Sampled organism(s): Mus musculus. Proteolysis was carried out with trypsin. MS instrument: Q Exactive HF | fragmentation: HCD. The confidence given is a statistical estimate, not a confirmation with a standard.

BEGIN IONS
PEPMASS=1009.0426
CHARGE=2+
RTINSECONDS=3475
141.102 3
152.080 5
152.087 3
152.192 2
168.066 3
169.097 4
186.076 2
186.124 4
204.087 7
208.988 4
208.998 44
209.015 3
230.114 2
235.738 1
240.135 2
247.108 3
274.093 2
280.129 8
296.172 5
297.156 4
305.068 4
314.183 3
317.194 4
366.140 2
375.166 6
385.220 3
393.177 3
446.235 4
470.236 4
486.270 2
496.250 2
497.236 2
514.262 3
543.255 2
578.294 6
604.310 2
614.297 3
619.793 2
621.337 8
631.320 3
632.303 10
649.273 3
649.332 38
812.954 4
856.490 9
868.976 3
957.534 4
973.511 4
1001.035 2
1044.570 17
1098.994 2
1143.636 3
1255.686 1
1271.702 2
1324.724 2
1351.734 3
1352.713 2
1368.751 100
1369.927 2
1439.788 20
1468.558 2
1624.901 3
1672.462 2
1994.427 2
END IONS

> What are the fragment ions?
| m/z | ion |
|---|---|
| 141.102 | AP-CO internal |
| 169.097 | AP internal |
| 230.114 | TQ internal |
| 247.108 | b2-H2O |
| 297.156 | APQ internal |
| 314.183 | QK[Carbamidomethyl] internal |
| 317.194 | y3 |
| 375.166 | b3-H2O |
| 385.220 | QK[Carbamidomethyl]A internal |
| 393.177 | b3 |
| 446.235 | y4 |
| 486.270 | TQK[Carbamidomethyl]A internal |
| 578.294 | b4 |
| 621.337 | a5 |
| 631.320 | b5-H2O |
| 632.303 | b5-NH3 |
| 649.332 | b5 |
| 812.954 | y15²⁺ |
| 856.490 | y8 |
| 957.534 | y9 |
| 973.511 | b8 |
| 1044.570 | y10 |
| 1143.636 | y11 |
| 1271.702 | y12 |
| 1351.734 | y13-NH3 |
| 1368.751 | y13 |
| 1439.788 | y14 |
| 1624.901 | y15 |

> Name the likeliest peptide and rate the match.
YTQK[Carbamidomethyl]APQVSTPTLVEAAR
How sure: 90%